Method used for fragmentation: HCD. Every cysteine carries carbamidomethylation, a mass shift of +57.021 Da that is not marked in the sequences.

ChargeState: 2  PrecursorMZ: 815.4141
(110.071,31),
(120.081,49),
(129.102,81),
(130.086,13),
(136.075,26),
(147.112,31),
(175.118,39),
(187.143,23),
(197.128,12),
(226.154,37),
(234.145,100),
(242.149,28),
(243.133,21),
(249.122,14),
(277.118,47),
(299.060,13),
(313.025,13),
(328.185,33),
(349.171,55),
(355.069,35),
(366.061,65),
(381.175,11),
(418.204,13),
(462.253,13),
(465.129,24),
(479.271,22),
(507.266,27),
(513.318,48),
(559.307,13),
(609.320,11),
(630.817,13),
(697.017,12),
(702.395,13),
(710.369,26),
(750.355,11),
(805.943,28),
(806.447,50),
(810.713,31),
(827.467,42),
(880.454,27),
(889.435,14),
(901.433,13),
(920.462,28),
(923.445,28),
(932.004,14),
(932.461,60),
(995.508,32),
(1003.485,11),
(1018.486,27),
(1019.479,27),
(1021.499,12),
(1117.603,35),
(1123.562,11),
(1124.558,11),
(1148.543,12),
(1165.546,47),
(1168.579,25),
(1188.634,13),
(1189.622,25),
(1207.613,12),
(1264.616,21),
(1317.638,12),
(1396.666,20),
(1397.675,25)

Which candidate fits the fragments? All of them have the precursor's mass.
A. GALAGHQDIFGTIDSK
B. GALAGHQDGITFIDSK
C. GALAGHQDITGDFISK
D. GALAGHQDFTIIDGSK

B, peptide GALAGHQDGITFIDSK. Count of matched b and y ions: 13 for A, 17 for B, 12 for C and 10 for D.

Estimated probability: 99%
Explained peaks: 110.071 -> imm(H); 120.081 -> imm(F); 129.102 -> y1-H2O; 130.086 -> y1-NH3; 147.112 -> y1; 234.145 -> y2; 242.149 -> b3; 349.171 -> y3; 462.253 -> y4; 479.271 -> a6; 507.266 -> b6; 609.320 -> y5; 630.817 -> y11(2+); 710.369 -> y6; 750.355 -> b8; 920.462 -> b10; 995.508 -> y9; 1003.485 -> b11-H2O; 1021.499 -> b11; 1123.562 -> y10; 1124.558 -> y10 isotope; 1168.579 -> b12; 1264.616 -> b13-NH3; 1317.638 -> y12; 1396.666 -> b14; 1397.675 -> b14 isotope